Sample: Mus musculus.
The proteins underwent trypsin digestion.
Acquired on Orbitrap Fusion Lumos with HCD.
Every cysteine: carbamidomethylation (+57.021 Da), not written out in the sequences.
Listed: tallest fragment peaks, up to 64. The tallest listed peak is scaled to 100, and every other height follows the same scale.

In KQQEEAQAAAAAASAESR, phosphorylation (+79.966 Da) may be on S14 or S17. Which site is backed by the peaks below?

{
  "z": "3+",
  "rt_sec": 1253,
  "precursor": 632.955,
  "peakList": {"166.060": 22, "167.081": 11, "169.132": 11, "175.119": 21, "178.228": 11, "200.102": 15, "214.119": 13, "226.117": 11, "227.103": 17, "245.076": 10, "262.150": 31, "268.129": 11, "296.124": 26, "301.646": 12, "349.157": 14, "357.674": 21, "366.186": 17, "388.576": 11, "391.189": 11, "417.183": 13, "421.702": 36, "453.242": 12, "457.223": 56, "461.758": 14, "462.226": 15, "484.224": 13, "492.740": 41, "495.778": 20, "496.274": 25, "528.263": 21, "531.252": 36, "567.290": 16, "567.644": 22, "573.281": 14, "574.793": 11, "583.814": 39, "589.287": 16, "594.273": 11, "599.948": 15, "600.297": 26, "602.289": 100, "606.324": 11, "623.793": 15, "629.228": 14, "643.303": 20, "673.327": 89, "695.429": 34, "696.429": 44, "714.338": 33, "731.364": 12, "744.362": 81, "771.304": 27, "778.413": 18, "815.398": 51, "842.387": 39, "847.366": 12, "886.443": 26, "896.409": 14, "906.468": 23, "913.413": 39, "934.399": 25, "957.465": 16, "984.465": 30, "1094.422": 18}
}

Position of the modification: S14. Written out: KQQEEAQAAAAAAS[+79.9663]AESR. The ion evidence from y(2) at 262.150, y(3) at 391.189 and y(4) at 462.226 matches a modified S14 and not a modification on S17.

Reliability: almost certain
Peak labels: 175.119 -> y(1) | 262.150 -> y(2) | 391.189 -> y(3) | 462.226 -> y(4) | 629.228 -> y(5) | 771.304 -> y(7) | 643.303 -> b(5) | 714.338 -> b(6) | 357.674 -> b(6) 2+ | 842.387 -> b(7) | 421.702 -> b(7) 2+ | 457.223 -> b(8) 2+ | 984.465 -> b(9) | 492.740 -> b(9) 2+ | 528.263 -> b(10) 2+ | 531.252 -> y(5)-H3PO4 | 602.289 -> y(6)-H3PO4 | 301.646 -> y(6)-H3PO4 2+ | 673.327 -> y(7)-H3PO4 | 744.362 -> y(8)-H3PO4 | 815.398 -> y(9)-H3PO4 | 886.443 -> y(10)-H3PO4 | 957.465 -> y(11)-H3PO4 | 349.157 -> b(6)-NH3 2+ | 896.409 -> b(8)-NH3 | 484.224 -> b(9)-NH3 2+ | 600.297 -> p-H3PO4 3+ | 200.102 -> int(AQ) | 214.119 -> int(AAA)